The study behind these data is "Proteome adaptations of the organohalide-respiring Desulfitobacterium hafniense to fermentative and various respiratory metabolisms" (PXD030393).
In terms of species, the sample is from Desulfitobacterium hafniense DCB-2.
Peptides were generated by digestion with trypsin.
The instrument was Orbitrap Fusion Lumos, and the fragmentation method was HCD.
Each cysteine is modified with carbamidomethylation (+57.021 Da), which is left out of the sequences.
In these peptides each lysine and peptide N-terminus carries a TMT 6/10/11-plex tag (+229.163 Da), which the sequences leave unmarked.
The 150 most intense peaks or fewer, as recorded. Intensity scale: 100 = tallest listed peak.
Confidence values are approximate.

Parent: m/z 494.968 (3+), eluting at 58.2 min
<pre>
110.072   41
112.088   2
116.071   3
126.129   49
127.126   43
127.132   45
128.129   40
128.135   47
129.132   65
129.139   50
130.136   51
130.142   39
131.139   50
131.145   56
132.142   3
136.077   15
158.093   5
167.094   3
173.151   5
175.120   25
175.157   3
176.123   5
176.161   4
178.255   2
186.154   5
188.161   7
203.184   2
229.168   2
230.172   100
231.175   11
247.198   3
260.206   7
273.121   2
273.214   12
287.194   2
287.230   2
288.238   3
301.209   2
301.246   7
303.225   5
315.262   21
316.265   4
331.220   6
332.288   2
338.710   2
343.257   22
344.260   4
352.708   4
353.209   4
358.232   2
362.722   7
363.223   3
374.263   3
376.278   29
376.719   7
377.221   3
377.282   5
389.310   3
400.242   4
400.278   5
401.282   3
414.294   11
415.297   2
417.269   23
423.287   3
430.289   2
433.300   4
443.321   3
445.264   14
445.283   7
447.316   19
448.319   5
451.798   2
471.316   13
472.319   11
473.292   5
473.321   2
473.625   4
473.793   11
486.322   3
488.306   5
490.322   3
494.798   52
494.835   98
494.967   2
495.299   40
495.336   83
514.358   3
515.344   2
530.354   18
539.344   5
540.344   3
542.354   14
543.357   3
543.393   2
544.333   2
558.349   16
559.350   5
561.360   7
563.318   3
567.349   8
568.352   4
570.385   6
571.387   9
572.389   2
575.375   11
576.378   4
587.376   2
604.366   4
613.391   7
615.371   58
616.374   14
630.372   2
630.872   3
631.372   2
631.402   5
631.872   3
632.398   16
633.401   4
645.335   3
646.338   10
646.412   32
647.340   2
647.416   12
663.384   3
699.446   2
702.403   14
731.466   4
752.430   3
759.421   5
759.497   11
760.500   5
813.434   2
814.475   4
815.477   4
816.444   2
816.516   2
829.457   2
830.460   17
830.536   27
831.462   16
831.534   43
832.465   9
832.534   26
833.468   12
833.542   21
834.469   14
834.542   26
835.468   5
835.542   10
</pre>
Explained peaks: {"110.072": "imm. H", "126.129": "tag reporter", "127.126": "tag reporter", "127.132": "tag reporter", "128.129": "tag reporter", "128.135": "tag reporter", "129.132": "tag reporter", "129.139": "tag reporter", "130.136": "tag reporter", "130.142": "tag reporter", "131.139": "tag reporter", "131.145": "tag reporter", "132.142": "tag reporter isotope", "230.172": "intact tag", "231.175": "intact tag isotope", "287.194": "b1+", "358.232": "b2+", "376.278": "y1+", "376.719": "b6++", "377.221": "b6++ isotope", "377.282": "y1+ isotope", "417.269": "a3+", "430.289": "y2-NH3+", "445.264": "b3+", "447.316": "y2+", "448.319": "y2+ isotope", "494.967": "p+++", "530.354": "a4+", "544.333": "y3-NH3+", "558.349": "b4+", "559.350": "b4+ isotope", "561.360": "y3+", "587.376": "a5+", "615.371": "b5+", "616.374": "b5+ isotope", "632.398": "y4+", "633.401": "y4+ isotope", "731.466": "y5+", "752.430": "b6+"}
Best candidate: GASLGHVANAK (prob. 99%)
Calculated monoisotopic mass: 1481.8720 Da | Matched intensity: 48% | Backbone bonds with an ion: 10 of 10 | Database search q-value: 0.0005 | Protein match: Formate dehydrogenase, alpha subunit (Dhaf_4271, B8FUK6)